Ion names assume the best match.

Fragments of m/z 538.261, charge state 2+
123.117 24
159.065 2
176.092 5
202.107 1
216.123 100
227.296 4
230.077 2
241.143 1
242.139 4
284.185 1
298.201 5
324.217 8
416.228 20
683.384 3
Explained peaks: [(683.384, "y(6)"), (230.077, "b(2) +DN")]
Peptide: DNYPQSVPR, probability 90%
PTMs: none
Chemical formula: C46H70N14O16
Calculated mass: 1074.5094 Da
Share of listed intensity explained: 3%
Taxon: Homo sapiens
Precursor neutral mass: 1074.507 Da
Residues the ladder does not order: D1-N2, P4-R9

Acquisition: Source species: Homo sapiens. Digestion protease: trypsin. Note that the data were acquired on Orbitrap Exploris 480 with HCD fragmentation.